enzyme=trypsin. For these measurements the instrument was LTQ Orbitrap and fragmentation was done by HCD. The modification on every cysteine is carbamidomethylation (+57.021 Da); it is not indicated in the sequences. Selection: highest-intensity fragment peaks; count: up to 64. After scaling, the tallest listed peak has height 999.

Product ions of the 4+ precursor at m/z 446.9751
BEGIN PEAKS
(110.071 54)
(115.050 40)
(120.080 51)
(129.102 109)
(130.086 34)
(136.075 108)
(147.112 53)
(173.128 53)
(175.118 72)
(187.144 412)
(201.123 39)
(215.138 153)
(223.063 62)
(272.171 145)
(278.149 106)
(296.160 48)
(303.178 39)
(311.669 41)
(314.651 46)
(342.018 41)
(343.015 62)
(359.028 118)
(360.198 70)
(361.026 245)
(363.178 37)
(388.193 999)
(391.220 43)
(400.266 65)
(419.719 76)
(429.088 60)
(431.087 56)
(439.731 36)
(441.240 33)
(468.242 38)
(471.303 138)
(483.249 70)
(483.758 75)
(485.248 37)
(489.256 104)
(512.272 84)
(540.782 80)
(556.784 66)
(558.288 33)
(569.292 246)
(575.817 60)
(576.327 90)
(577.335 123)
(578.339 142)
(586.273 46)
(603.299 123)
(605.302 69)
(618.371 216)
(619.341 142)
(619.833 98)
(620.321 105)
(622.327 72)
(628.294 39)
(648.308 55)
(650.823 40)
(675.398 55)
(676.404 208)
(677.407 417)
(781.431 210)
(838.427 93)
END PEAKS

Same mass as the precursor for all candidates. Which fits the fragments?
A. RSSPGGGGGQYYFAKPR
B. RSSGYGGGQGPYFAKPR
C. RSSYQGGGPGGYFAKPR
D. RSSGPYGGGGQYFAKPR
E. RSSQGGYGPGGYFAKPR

Answer: D, RSSGPYGGGGQYFAKPR. b and y ions matched to peaks: 9 for A, 8 for B, 7 for C, 15 for D and 7 for E.

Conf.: firm, 99%
Fragment annotation: b4 = 388.193, y11++ = 569.292, y5 = 618.371, y6 = 781.431, y2 = 272.171, y4 = 471.303, imm. Y = 136.075, y9++ = 512.272, y10++ = 540.782, y8++ = 483.758, y1 = 175.118, a4 = 360.198, y3 = 400.266, b6 = 648.308, imm. F = 120.080, y6++ = 391.220, y12++ = 650.823, a3 = 303.178, b5 = 485.248